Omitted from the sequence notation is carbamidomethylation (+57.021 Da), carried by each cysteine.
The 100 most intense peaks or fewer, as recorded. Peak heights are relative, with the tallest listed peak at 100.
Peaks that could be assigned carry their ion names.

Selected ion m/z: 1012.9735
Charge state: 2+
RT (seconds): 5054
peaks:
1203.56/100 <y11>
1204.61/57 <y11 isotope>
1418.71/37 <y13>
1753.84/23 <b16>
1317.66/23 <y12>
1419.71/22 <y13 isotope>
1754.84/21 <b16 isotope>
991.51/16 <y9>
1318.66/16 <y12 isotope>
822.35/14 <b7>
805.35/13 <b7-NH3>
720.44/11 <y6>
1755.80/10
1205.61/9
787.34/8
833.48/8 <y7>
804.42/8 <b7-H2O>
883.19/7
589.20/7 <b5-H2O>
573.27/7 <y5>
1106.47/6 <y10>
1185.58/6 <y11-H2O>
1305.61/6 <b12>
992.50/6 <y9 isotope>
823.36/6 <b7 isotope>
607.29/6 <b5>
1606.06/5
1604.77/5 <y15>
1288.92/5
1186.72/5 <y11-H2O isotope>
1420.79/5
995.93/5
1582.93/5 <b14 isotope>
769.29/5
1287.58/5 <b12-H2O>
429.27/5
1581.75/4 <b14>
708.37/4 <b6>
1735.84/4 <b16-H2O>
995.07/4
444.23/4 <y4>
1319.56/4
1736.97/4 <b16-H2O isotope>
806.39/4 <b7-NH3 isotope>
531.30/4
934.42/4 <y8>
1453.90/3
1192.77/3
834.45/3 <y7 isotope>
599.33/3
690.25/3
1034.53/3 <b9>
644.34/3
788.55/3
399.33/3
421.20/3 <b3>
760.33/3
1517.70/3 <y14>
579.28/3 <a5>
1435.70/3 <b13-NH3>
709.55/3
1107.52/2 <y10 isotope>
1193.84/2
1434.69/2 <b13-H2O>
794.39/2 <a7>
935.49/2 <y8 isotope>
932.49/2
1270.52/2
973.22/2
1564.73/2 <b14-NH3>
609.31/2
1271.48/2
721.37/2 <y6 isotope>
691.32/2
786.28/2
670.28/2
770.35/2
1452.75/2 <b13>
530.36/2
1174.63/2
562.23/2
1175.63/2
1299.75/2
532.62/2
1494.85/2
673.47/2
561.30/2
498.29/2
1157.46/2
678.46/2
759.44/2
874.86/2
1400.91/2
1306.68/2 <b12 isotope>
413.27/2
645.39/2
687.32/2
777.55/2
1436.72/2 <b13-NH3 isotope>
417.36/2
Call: FLCSVTNPDGTLFEGDPR - 99%
Mods: only the fixed ones; Formula: C88H133N23O30S; Monoisotopic mass: 2023.9309 Da; Bonds covered: 13 of 17; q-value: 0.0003; Neutral mass: 2023.932 Da

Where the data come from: organism=Thermaerobacillus caldiproteolyticus. Conditions of this sample: strain: 1A02591; material: culture supernatant (secretome); medium: casein medium (0.3% casein, 0.2% yeast extract, artificial seawater, pH 7.5); time: 12 h growth at 55°C; extract: TCA/acetone precipitated proteins, trypsin digest; genome: JAEILW000000000. Peptides were produced with trypsin as the protease. Which instrument and fragmentation? LTQ Orbitrap Elite and CID. Fragment masses are of low resolution, good to about 0.5 m/z.